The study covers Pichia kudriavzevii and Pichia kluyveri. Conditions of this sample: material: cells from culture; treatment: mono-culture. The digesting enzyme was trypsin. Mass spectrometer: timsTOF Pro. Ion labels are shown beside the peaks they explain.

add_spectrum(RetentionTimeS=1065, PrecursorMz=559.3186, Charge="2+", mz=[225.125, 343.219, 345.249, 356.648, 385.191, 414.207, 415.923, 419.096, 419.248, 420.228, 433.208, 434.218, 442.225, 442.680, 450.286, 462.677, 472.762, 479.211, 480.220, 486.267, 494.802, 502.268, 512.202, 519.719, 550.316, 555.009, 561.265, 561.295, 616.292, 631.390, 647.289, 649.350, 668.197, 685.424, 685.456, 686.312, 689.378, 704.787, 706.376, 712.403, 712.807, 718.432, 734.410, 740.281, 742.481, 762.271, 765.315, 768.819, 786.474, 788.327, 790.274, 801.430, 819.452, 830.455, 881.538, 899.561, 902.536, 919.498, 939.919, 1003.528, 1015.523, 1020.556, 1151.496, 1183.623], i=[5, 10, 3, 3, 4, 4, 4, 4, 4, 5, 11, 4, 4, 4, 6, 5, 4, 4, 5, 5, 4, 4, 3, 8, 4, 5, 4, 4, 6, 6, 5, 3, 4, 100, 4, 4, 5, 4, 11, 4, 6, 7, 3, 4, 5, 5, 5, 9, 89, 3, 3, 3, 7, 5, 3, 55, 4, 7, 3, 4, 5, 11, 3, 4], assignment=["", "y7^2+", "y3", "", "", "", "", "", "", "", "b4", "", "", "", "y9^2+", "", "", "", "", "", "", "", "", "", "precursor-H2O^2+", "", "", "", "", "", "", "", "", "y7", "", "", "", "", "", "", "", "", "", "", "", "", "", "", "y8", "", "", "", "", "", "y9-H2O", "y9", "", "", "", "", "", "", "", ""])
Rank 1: SMITPSGVVVK [possible]